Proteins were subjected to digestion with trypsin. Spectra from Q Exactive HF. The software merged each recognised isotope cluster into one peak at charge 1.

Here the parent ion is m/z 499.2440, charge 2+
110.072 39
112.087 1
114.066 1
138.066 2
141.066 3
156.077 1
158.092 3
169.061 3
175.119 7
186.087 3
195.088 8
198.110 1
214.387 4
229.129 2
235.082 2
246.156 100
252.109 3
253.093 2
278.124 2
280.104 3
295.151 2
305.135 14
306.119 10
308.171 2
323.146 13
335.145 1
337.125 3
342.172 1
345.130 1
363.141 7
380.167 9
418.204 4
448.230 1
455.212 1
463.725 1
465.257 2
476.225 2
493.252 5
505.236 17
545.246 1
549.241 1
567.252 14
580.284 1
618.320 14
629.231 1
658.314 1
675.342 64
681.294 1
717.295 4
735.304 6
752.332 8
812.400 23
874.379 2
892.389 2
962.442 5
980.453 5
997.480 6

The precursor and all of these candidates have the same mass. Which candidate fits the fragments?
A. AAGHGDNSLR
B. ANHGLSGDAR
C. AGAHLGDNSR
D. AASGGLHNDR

Option: B; peptide: ANHGLSGDAR.

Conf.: 0.99
Ion assignments: y2 246.156; y7 675.342; imm. H 110.072; y8 812.400; y5 505.236; b3-H2O 305.135; y6 618.320; b3 323.146; b3-NH3 306.119; b4 380.167; b8 752.332; internal HG 195.088; b4-NH3 363.141; y1 175.119; b8-NH3 735.304; prec 997.480; b5 493.252; y4 418.204; b2-NH3 169.061; a2 158.092; internal NH 252.109; b2 186.087; y2-NH3 229.129; b5-NH3 476.225; internal HGL 308.171; a5 465.257; a3 295.151; y7-NH3 658.314; imm. R-NH3 112.087; b6 580.284; y9-NH3^2 455.212; y9^2 463.725